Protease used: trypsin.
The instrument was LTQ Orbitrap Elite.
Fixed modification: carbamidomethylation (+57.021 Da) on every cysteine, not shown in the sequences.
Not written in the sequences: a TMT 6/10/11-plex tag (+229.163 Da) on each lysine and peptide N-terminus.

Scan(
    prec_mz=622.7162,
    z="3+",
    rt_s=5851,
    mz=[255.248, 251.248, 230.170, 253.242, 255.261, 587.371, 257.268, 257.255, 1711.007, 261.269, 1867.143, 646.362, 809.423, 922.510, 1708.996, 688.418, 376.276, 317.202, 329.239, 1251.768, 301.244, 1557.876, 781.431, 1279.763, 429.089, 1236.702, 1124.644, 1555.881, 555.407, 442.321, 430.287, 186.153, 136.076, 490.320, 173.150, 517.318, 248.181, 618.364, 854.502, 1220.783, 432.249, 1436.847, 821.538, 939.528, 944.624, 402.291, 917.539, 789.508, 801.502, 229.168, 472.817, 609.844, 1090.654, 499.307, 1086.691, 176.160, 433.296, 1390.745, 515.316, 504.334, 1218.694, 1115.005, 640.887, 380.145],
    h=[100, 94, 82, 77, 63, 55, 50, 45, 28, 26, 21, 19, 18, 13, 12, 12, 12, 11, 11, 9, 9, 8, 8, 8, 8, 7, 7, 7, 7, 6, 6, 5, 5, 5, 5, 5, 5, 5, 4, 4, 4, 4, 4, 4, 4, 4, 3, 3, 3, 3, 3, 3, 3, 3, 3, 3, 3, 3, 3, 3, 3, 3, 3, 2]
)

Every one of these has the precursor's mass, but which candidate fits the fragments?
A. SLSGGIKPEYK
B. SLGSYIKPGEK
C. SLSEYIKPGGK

SLSEYIKPGGK (C).

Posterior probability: 99%
Interpreted peaks:
mz,ion
136.076,Y immonium
230.170,intact tag
317.202,b1
376.276,y1
402.291,a2
430.287,b2
433.296,y2
472.817,y5^2
490.320,y3
499.307,b3-H2O
517.318,b3
587.371,y4
618.364,a4
646.362,b4
781.431,a5
809.423,b5
922.510,b6
944.624,y5
1220.783,y7
1251.768,a7
1279.763,b7
1436.847,y9